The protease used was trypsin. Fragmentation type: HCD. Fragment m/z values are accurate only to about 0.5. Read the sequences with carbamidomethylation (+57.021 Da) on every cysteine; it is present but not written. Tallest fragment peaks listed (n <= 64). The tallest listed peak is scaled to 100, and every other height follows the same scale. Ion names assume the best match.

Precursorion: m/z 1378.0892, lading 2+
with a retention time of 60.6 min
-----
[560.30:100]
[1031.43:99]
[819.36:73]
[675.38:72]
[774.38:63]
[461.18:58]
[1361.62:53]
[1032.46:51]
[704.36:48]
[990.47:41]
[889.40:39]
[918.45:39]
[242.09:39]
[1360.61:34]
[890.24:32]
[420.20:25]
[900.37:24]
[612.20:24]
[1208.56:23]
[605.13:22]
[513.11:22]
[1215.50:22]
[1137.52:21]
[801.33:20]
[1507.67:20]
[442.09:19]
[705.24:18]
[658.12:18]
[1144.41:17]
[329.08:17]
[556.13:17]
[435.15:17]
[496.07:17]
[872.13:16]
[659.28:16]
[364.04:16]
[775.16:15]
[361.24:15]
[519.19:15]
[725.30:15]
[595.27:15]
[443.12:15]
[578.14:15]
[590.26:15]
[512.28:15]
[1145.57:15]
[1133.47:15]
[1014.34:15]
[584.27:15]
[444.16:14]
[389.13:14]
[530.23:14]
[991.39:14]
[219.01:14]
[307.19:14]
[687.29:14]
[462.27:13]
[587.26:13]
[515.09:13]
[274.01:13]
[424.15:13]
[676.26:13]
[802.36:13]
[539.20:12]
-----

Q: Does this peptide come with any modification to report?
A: Nope.

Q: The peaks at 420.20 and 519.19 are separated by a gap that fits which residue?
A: The match is valine (V): gap 98.99, residue mass 99.07.

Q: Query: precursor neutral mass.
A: From (m/z − 1.00728) × 2 we get 2754.164 Da.

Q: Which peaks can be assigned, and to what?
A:
307.19 → y2
420.20 → y3
519.19 → y4
590.26 → y5
819.36 → y7
1031.43 → y9
1144.41 → y10
1215.50 → y11
1507.67 → y13
687.29 → y6-H2O
801.33 → y7-H2O
1014.34 → y9-NH3
389.13 → a4
1032.46 → y9 iso1
1145.57 → y10 iso1

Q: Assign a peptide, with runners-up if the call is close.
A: TGEEEDNDVCVYEALPDNDAVLCK
ID confidence: 99%